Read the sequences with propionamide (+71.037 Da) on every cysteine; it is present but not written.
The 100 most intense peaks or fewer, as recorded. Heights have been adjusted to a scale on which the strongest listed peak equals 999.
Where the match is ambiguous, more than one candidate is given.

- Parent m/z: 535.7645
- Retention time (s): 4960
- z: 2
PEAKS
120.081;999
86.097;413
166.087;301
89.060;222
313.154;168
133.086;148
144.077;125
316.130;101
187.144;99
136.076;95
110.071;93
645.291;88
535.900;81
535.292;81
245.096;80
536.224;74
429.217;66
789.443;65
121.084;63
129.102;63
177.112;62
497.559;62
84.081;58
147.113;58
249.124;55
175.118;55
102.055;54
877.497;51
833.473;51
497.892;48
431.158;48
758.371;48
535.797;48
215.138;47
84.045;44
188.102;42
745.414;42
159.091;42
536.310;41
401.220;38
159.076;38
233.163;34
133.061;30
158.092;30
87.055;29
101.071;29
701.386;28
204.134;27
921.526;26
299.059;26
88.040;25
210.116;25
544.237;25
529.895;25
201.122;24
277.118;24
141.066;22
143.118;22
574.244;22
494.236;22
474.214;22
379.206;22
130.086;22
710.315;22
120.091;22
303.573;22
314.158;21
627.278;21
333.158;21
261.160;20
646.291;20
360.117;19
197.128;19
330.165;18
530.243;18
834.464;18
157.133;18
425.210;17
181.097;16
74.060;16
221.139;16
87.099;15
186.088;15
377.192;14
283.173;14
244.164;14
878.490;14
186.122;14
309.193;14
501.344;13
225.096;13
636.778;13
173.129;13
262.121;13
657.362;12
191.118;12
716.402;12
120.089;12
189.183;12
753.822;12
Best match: TLDPM[Oxidation]AIFF
Chance of being right: 95%
Chemical formula: C51H75N9O14S
Monoisotopic mass: 1069.5154 Da
Error: -0.9 ppm
Bond coverage: 6 of 8
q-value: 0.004
From protein: Acyl-coenzyme A synthetase ACSM1, mitochondrial (ACSM1, Q9BEA2)
Location: 217-225
Species: Bos taurus
Peak annotations:
74.06  a1
86.10  Imm-L/I
87.10  Imm-L/I isotope
88.04  Imm-D
120.08  Imm-F
121.08  Imm-F isotope
166.09  y1
187.14  a2
197.13  b2-H2O
215.14  b2
233.16  int IF-CO
245.10  int PM[Oxidation]
261.16  int IF
313.15  y2
314.16  y2 isotope
316.13  int PM[Oxidation]A
330.17  b3
429.22  int PM[Oxidation]AI
431.16  int DPM[Oxidation]A
574.24  b5
627.28  b6-H2O
645.29  b6
646.29  b6 isotope
758.37  b7

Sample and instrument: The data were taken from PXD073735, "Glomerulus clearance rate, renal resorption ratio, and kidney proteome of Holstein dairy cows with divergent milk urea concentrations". The sample comes from Bos taurus. Conditions of this sample: strain: German Holstein; material: kidney cortex and medulla; medium: total mixed ration, 15% crude protein. Protease for the digest: trypsin. The experiment used Q Exactive HF as its mass spectrometer.